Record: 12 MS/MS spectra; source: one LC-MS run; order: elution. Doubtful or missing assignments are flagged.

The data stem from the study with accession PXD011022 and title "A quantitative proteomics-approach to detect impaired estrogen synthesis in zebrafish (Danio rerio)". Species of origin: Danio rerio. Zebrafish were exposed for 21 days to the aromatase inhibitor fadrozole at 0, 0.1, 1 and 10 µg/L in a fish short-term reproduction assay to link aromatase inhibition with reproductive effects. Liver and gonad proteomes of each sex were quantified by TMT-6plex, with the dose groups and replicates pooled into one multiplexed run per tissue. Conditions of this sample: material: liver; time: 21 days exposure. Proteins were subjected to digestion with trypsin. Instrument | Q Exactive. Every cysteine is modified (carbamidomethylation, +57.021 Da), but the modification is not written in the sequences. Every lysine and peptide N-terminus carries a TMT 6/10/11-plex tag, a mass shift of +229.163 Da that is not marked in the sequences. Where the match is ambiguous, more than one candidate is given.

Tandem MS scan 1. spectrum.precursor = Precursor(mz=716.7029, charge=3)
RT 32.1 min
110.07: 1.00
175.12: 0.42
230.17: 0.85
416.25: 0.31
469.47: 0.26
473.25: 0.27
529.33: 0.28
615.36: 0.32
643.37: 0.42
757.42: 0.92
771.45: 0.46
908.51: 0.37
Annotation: {"110.07": "immonium H", "175.12": "y1", "230.17": "whole tag", "416.25": "b1", "529.33": "b2", "615.36": "y6", "643.37": "b3", "757.42": "b4", "771.45": "y8", "908.51": "y9"}
Suggested sequence: WINNPGVDDHGVGQAAIR
How sure: 90%
Alternatives: none close
Explained intensity: 91%

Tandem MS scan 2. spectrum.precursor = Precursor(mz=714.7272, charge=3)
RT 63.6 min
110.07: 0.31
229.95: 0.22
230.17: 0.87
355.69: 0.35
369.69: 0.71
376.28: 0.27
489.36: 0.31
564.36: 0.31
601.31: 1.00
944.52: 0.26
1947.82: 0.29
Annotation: {"110.07": "immonium H", "230.17": "whole tag", "369.69": "b4²⁺", "376.28": "y1", "564.36": "y3", "601.31": "b3"}
Suggested sequence: NQEHLATELAELTSK
How sure: 90%
Alternatives: none close
Explained intensity: 71%

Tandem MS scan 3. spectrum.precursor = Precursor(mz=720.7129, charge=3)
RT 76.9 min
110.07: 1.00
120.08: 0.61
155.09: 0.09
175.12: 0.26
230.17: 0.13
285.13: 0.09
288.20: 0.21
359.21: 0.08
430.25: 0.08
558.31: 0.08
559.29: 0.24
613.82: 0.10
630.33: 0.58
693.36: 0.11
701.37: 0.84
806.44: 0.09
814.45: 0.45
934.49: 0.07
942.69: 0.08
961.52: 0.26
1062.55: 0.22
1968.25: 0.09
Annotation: {"110.07": "immonium H", "120.08": "immonium F", "175.12": "y1", "230.17": "whole tag", "285.13": "int FH", "288.20": "y2", "359.21": "b1", "430.25": "b2", "559.29": "b3", "613.82": "b9²⁺", "630.33": "b4", "693.36": "y5", "701.37": "b5", "806.44": "y6", "814.45": "b6", "934.49": "y7", "961.52": "b7", "1062.55": "y8"}
Suggested sequence: EAEAAIFHQQLFEELR
How sure: 99%
Alternatives: none close
Explained intensity: 94%

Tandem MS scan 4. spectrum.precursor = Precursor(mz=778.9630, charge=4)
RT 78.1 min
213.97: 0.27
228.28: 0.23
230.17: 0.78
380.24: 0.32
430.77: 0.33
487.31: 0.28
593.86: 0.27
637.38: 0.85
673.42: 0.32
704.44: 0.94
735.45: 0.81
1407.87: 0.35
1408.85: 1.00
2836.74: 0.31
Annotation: {"230.17": "whole tag", "380.24": "b3²⁺", "430.77": "b4²⁺", "487.31": "b5²⁺", "593.86": "b7²⁺", "637.38": "b8²⁺", "673.42": "int PFAK", "704.44": "y11²⁺", "735.45": "y7", "1407.87": "y11"}
Suggested sequence: GKDTIVNSYLGVPFAKPPVGPLR
How sure: 90%
Alternatives: none close
Explained intensity: 74%

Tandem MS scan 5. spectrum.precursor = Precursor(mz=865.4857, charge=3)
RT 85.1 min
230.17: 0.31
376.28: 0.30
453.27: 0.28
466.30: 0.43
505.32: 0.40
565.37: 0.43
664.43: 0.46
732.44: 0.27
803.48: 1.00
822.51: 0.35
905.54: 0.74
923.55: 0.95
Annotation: {"230.17": "whole tag", "376.28": "y1", "453.27": "b7-H2O²⁺", "466.30": "b2", "505.32": "y2", "565.37": "b3", "664.43": "b4", "732.44": "y4", "803.48": "y5", "822.51": "b6", "905.54": "b7-H2O", "923.55": "b7"}
Suggested sequence: VHVVTGTPEETADLLANLEK
How sure: 90%
Alternatives: none close
Explained intensity: 100%

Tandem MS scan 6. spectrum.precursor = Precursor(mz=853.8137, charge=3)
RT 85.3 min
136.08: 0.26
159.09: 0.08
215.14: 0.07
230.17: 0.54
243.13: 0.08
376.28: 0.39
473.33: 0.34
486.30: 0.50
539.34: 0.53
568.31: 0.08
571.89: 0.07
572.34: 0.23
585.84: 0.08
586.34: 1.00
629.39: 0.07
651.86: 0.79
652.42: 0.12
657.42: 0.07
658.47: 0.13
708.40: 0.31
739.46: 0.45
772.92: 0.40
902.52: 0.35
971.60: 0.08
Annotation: {"136.08": "immonium Y", "215.14": "int LE-CO", "230.17": "whole tag", "243.13": "int LE", "376.28": "y1", "486.30": "b5²⁺", "539.34": "y2", "586.34": "b7²⁺", "651.86": "b8²⁺", "652.42": "y3", "658.47": "b2", "708.40": "b9²⁺", "739.46": "y4", "772.92": "b10²⁺", "902.52": "y5", "971.60": "b5"}
Suggested sequence: AKPTDAEMLEIYSLYK
How sure: 99%
Alternatives: none close
Explained intensity: 85%

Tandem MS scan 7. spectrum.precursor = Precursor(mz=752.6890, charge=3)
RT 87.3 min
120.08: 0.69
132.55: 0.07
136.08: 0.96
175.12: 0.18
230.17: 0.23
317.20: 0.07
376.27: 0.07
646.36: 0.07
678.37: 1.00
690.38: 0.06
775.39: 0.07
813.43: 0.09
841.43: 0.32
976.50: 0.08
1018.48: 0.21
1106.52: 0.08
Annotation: {"120.08": "immonium F", "136.08": "immonium Y", "175.12": "y1", "230.17": "whole tag", "317.20": "b1", "646.36": "y5", "678.37": "b4", "775.39": "y6", "813.43": "a5", "841.43": "b5", "1018.48": "y9"}
Suggested sequence: SVFDYYFSGADEQETLR
How sure: 90%
Alternatives: none close
Explained intensity: 92%

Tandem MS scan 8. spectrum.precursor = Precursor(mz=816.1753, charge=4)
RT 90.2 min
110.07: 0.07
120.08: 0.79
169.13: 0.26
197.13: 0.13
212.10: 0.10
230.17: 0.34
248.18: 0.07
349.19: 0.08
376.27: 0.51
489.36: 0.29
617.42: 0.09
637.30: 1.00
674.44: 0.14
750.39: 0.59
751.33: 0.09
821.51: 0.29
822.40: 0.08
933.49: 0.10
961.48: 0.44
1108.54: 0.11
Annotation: {"110.07": "immonium H", "120.08": "immonium F", "169.13": "int PV-CO", "197.13": "int PV", "212.10": "int PN", "230.17": "whole tag", "376.27": "y1", "489.36": "y2", "617.42": "y3", "637.30": "b3", "674.44": "y4", "750.39": "b4", "821.51": "y5", "933.49": "a6", "961.48": "b6", "1108.54": "b7"}
Suggested sequence: YEDIPNFPVSTVPGHEGCLVFGQIK
How sure: 90%
Alternatives: none close
Explained intensity: 94%

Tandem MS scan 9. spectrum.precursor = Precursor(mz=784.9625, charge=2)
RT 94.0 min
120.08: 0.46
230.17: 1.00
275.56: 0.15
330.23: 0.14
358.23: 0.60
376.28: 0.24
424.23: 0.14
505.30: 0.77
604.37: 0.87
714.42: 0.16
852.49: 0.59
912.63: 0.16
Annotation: {"120.08": "immonium F", "230.17": "whole tag", "330.23": "a1", "358.23": "b1", "376.28": "y1", "505.30": "b2", "604.37": "b3", "852.49": "y5"}
Suggested sequence: QFVIPTMFK
How sure: 99%
Alternatives: none close
Explained intensity: 88%

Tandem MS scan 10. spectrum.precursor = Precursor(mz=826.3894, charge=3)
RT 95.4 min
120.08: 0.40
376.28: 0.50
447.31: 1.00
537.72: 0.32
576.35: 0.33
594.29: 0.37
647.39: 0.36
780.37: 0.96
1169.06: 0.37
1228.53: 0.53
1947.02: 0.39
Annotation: {"120.08": "immonium F", "376.28": "y1", "447.31": "y2", "576.35": "y3", "594.29": "b3", "647.39": "y4", "780.37": "b4", "1228.53": "b8"}
Suggested sequence: FCGWFDADLSDTGEAEAK
How sure: 90%
Alternatives: none close
Explained intensity: 80%

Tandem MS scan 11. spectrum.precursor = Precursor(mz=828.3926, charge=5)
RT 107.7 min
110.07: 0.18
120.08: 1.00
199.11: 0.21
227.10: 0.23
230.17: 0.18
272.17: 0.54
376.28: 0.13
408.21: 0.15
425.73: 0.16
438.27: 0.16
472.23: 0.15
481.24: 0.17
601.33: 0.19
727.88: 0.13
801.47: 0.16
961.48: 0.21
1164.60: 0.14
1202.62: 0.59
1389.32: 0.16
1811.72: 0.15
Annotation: {"110.07": "immonium H", "120.08": "immonium F", "199.11": "int TP", "227.10": "int PE", "230.17": "whole tag", "272.17": "y2", "408.21": "b5-H2O²⁺", "438.27": "b2", "472.23": "b6-H2O²⁺", "481.24": "b6²⁺", "601.33": "b3", "961.48": "b6", "1202.62": "y10"}
Suggested sequence: AHYMTQPLAYHTPDCSCQGFIDLPEFPFALEPR
How sure: 60%
Alternatives: none close

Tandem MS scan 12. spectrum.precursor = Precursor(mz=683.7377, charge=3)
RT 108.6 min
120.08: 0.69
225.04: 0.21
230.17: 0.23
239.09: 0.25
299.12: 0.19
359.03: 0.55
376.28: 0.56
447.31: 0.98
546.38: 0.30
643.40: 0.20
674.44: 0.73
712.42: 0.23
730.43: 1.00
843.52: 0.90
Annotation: {"120.08": "immonium F", "230.17": "whole tag", "376.28": "y1", "447.31": "y2", "546.38": "y3", "643.40": "b4", "674.44": "y5", "712.42": "b5-H2O", "730.43": "b5", "843.52": "b6"}
Suggested sequence: SVLNSLVSGAFAGAVAK
How sure: 90%
Alternatives: none close
Explained intensity: 83%